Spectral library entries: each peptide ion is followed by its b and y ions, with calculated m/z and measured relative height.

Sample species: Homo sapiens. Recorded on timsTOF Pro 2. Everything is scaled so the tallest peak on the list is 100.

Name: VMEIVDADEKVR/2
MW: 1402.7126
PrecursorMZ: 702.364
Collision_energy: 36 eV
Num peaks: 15
231.116 28 b2
360.159 100 b3
473.243 32 b4
531.325 46 y4
572.311 40 b5
646.352 30 y5
687.338 17 b6
717.389 57 y6
758.375 14 b7
832.416 37 y7
931.484 40 y8
1044.568 48 y9
1130.540 8 b10
1173.611 46 y10
1304.651 6 y11

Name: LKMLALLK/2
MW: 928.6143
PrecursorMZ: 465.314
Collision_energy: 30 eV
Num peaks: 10
242.186 42 b2
260.197 55 y2
373.227 40 b3
373.281 42 y3
444.318 96 y4
557.348 50 b5
557.402 100 y5
670.432 61 b6
688.443 100 y6
816.538 56 y7

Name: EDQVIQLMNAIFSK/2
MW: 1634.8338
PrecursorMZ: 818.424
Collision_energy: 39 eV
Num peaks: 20
234.145 22 y2
245.077 12 b2
373.135 100 b3
381.213 45 y3
472.204 89 b4
494.297 22 y4
565.334 24 y5
585.288 27 b5
679.377 25 y6
713.346 15 b6
810.418 39 y7
826.430 3 b7
923.502 22 y8
957.471 6 b8
1051.560 73 y9
1142.551 10 b10
1164.645 36 y10
1255.635 9 b11
1263.713 18 y11
1391.771 3 y12

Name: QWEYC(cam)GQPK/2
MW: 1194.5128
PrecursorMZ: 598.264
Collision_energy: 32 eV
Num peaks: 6
244.166 66 y2
429.246 36 y4
444.188 26 b3
589.276 100 y5
752.340 88 y6
881.382 13 y7

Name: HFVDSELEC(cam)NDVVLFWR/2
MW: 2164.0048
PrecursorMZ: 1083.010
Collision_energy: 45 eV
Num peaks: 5
621.351 85 y4
828.389 81 b7
1117.462 100 b9
1208.588 60 y9
1450.715 75 y11

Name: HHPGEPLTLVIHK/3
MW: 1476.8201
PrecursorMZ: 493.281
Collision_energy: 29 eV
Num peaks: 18
275.125 77 b2
284.172 11 y2
328.151 100 b6(2+)
397.256 25 y3
429.199 12 b4
435.217 91 b8(2+)
460.800 50 y8(2+)
496.324 38 y4
558.242 58 b5
609.408 32 y5
655.295 88 b6
666.365 27 b12(2+)
710.456 12 y6
768.379 67 b7
823.540 30 y7
920.593 25 y8
982.510 12 b9
1106.657 11 y10

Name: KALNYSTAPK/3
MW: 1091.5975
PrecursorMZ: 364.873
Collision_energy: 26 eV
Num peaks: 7
200.139 51 b2
244.166 100 y2
315.203 43 y3
427.266 19 b4
447.240 57 y8(2+)
503.282 53 y5
849.446 19 b8

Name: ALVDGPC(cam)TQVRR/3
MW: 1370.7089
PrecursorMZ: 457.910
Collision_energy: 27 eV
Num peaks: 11
330.201 8 y5(2+)
331.220 6 y2
410.216 4 y6(2+)
458.743 12 y7(2+)
487.253 100 y8(2+)
544.767 32 y9(2+)
558.347 6 y4
594.301 20 y10(2+)
650.843 4 y11(2+)
659.395 1 y5
819.425 5 y6

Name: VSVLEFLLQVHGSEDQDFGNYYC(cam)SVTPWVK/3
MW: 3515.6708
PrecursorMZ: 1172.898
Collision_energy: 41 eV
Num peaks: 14
432.261 46 y3
529.313 77 y4
630.361 98 y5
675.371 21 b6
788.455 100 b7
1126.484 98 y19(2+)
1139.555 23 y9
1189.569 83 b21(2+)
1351.116 48 b23(2+)
1394.632 96 b24(2+)
1421.661 21 y24(2+)
1495.195 46 y25(2+)
1538.821 71 b14
1616.258 100 y27(2+)

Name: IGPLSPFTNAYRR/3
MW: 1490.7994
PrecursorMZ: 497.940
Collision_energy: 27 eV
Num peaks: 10
268.166 20 b3
494.283 16 y3
512.770 100 y8(2+)
556.286 66 y9(2+)
565.334 34 b6
612.828 63 y10(2+)
661.354 20 y11(2+)
679.363 8 y5
689.865 35 y12(2+)
927.480 38 y7

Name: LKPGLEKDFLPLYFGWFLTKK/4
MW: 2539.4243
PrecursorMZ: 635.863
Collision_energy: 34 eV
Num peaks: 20
376.255 59 y3
396.261 32 b4
440.258 73 y7(2+)
489.340 32 y4
513.792 35 y8(2+)
514.792 35 b9(2+)
571.334 73 b10(2+)
595.324 35 y9(2+)
636.408 100 y5
638.387 14 b6
700.392 12 y11(2+)
822.487 46 y6
831.469 68 b14(2+)
879.509 28 y7
881.509 44 b8
953.019 36 b16(2+)
1026.553 27 b17(2+)
1026.577 46 y8
1028.578 40 b9
1399.777 12 y11

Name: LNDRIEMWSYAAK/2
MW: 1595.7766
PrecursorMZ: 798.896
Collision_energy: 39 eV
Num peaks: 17
218.150 47 y2
289.187 36 y3
343.161 34 b3
452.250 70 y4
499.262 57 b4
539.282 100 y5
612.346 49 b5
725.362 38 y6
741.389 42 b6
856.402 41 y7
872.429 59 b7
1058.509 28 b8
1098.529 30 y9
1145.541 36 b9
1308.604 66 b10
1379.641 46 b11
1450.678 69 b12

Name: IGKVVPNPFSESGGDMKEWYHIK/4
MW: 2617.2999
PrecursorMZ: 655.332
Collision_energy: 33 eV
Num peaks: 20
260.197 12 y2
397.256 61 y3
398.276 100 b4
497.345 31 b5
502.272 67 y7(2+)
560.319 67 y4
567.792 32 y8(2+)
653.816 14 y10(2+)
682.327 86 y11(2+)
708.440 89 b7
725.843 54 y12(2+)
746.398 12 y5
790.364 14 y13(2+)
833.880 59 y14(2+)
875.441 27 y6
907.414 73 y15(2+)
1003.536 26 y7
1134.576 15 y8
1249.603 31 y9
1450.678 25 y12